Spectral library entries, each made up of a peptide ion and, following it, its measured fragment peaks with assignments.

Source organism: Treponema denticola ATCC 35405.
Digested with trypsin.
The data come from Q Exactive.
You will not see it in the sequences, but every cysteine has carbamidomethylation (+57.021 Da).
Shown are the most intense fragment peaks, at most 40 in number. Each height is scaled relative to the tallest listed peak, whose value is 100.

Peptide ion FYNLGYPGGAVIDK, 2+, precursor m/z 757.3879
976.508  13 "y10"
919.490  6 "y9"
738.413  4 "y8-H2O"
659.371  6 "y7"
628.330  5
610.320  16
574.300  5
545.263  4
543.224  4
503.225  5
495.293  14 "int(PGGAVI)"
474.293  10 "y4"
467.297  8
431.193  6
425.182  19 "b3"
403.196  7
401.185  6
382.209  48 "int(PGGAV)"
375.224  16 "y3"
371.168  6
354.214  18
311.139  31 "b2"
285.156  16 "int(NLG)"
283.142  100 "a2"
278.113  18 "int(YN)"
272.124  6
262.140  14 "y2"
255.145  8
228.134  23 "int(NL)"
212.103  12 "int(PGG)"
201.124  5
200.139  15 "int(NL-CO)"
183.113  6
175.119  8
147.113  14 "y1"
143.081  7
136.076  66 "imm. Y"
130.086  7 "y1-NH3"
129.102  20 "y1-H2O"
120.081  64 "imm. F"
Reliability: high, 99%

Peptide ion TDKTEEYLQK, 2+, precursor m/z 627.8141
910.451  17 "y7"
893.425  3 "y7-NH3"
867.375  6 "b7"
809.402  7 "y6"
704.312  4 "b6"
680.363  5 "y5"
551.320  7 "y4"
523.204  7 "int(TEEY)"
519.778  3 "y8^2"
495.208  4
446.225  5 "b4"
422.156  5 "int(EEY)"
388.256  9 "y3"
384.189  3
360.141  12 "int(TEE)"
353.217  4
345.177  4 "b3"
327.166  6 "b3-H2O"
293.113  4 "int(EY)"
275.171  12 "y2"
259.092  4 "int(EE)"
258.145  22 "y2-NH3"
257.161  16 "y2-H2O"
244.129  7 "int(DK)"
242.150  4 "int(LQ)"
240.134  9
239.150  5
231.098  9 "int(TE)"
226.119  14
217.082  5 "b2"
209.091  4
189.087  6 "a2"
175.119  4
171.076  8
159.092  3
147.113  19 "y1"
136.076  15 "imm. Y"
130.086  16 "y1-NH3"
129.102  100 "y1-H2O"
129.066  6
Reliability: high, 99%